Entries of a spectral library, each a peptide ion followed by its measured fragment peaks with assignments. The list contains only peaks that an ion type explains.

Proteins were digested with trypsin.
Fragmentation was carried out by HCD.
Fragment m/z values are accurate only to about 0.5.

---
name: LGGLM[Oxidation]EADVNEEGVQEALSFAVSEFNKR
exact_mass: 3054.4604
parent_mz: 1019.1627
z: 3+
mzs: [175.14, 228.19, 313.28, 564.50, 617.39, 780.49, 781.45, 803.57, 879.54, 880.63, 902.51, 950.65, 951.52, 1097.67, 1184.73, 1185.80, 1297.82, 1298.77, 1368.96, 1369.85, 1497.84, 1625.95, 1627.02]
intensities: [22, 52, 15, 24, 13, 61, 34, 13, 40, 14, 14, 89, 25, 61, 100, 51, 36, 28, 31, 18, 18, 17, 20]
ion: ["y(1)", "b(3)", "a(4)", "y(4)", "b(6)", "y(6)", "y(6) M+1", "b(8)", "y(7)", "y(7) M+1", "b(9)", "y(8)", "y(8) M+1", "y(9)", "y(10)", "y(10) M+1", "y(11)", "y(11) M+1", "y(12)", "y(12) M+1", "y(13)", "y(14)", "y(14) M+1"]
Assignment confidence: very strong

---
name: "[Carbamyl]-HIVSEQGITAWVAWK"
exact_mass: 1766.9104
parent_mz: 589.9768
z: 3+
mzs: [147.12, 153.09, 159.15, 181.11, 197.31, 294.21, 316.25, 333.21, 393.27, 404.20, 405.29, 445.44, 462.24, 480.21, 503.32, 581.40, 609.44, 610.37, 689.52, 861.52, 862.52]
intensities: [61, 27, 55, 48, 14, 100, 17, 54, 36, 48, 13, 22, 25, 18, 51, 13, 23, 12, 39, 54, 23]
ion: ["y(1)", "a(1)", "immonium W", "b(1)", "b(3)²⁺", "b(2)", "y(2)-NH3", "y(2)", "b(3)", "y(3)", "y(3) M+1", "b(8)-H2O²⁺", "b(4)-H2O", "b(4)", "y(4)", "a(5)", "b(5)", "b(5) M+1", "y(5)", "y(7)", "y(7) M+1"]
Assignment confidence: strong

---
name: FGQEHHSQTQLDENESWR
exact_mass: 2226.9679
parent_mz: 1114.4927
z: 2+
mzs: [175.09, 361.25, 448.19, 462.32, 571.26, 599.30, 600.12, 691.36, 708.35, 718.30, 736.37, 737.43, 806.37, 820.51, 821.45, 823.44, 935.49, 936.58, 951.36, 1048.52, 1105.68, 1176.61, 1277.80, 1278.85, 1388.76, 1389.85, 1405.79, 1492.90, 1493.84, 1629.90, 1630.88, 1651.90]
intensities: [21, 13, 23, 8, 45, 55, 19, 34, 43, 12, 35, 9, 11, 46, 13, 8, 19, 10, 12, 16, 47, 10, 22, 8, 9, 10, 11, 100, 19, 66, 46, 8]
ion: ["y(1)", "y(2)", "y(3)", "b(4)", "a(5)", "b(5)", "b(5) M+1", "y(5)", "a(6)", "b(6)-H2O", "b(6)", "b(6) M+1", "b(7)-NH3", "y(6)", "y(6) M+1", "b(7)", "y(7)", "y(7) M+1", "b(8)", "y(8)", "parent-H2O²⁺", "y(9)", "y(10)", "y(10) M+1", "y(11)-NH3", "y(11)-NH3 M+1", "y(11)", "y(12)", "y(12) M+1", "y(13)", "y(13) M+1", "b(14)"]
Assignment confidence: very strong

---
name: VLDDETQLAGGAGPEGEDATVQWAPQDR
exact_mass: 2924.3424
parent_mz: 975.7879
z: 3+
mzs: [159.07, 175.12, 185.25, 290.21, 328.17, 515.32, 516.24, 572.34, 586.38, 587.22, 772.52, 773.46, 783.46, 801.45, 900.61, 901.48, 999.58, 1100.64, 1101.71, 1171.69, 1172.70, 1472.82]
intensities: [15, 27, 16, 16, 9, 100, 30, 8, 67, 22, 49, 27, 15, 12, 30, 16, 18, 21, 17, 16, 15, 10]
ion: ["immonium W", "y(1)", "a(2)", "y(2)", "b(3)", "y(4)", "y(4) M+1", "b(5)", "y(5)", "y(5) M+1", "y(6)", "y(6) M+1", "b(7)-H2O", "b(7) or y(14)²⁺", "y(7)", "y(7) M+1", "y(8)", "y(9)", "y(9) M+1", "y(10)", "y(10) M+1", "y(13)"]
Assignment confidence: very strong

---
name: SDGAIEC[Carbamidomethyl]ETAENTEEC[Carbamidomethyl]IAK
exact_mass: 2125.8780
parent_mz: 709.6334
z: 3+
mzs: [147.14, 175.08, 203.07, 218.16, 246.15, 260.09, 313.15, 331.18, 416.27, 444.17, 474.27, 491.34, 555.21, 620.30, 731.43, 749.37, 850.51, 947.46, 964.57, 965.47]
intensities: [36, 55, 73, 50, 28, 100, 28, 94, 40, 34, 23, 45, 20, 41, 25, 30, 32, 30, 32, 24]
ion: ["y(1)", "a(2)", "b(2)", "y(2)", "y(4)²⁺", "b(3)", "b(4)-H2O or y(3)-H2O", "b(4) or y(3)", "a(5)", "b(5)", "y(4)-NH3", "y(4)", "b(6)-H2O", "y(5)", "y(6)-H2O", "y(6)", "y(7)", "y(8)-NH3", "y(8)", "y(8) M+1"]
Assignment confidence: very strong

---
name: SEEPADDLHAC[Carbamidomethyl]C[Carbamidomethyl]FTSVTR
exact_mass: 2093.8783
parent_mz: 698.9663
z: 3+
mzs: [175.19, 189.09, 199.11, 217.09, 276.09, 346.15, 462.31, 563.38, 619.79, 710.43, 711.42, 826.93, 870.46, 1030.55, 1031.61, 1101.61, 1102.59, 1238.68, 1239.66]
intensities: [17, 100, 12, 85, 15, 13, 19, 22, 16, 19, 11, 11, 13, 55, 44, 94, 63, 46, 24]
ion: ["y(1)", "a(2)", "b(2)-H2O", "b(2)", "y(2)", "b(3)", "y(4)", "y(5)", "y(10)²⁺", "y(6)", "y(6) M+1", "y(14)²⁺", "y(7)", "y(8)", "y(8) M+1", "y(9)", "y(9) M+1", "y(10)", "y(10) M+1"]
Assignment confidence: very strong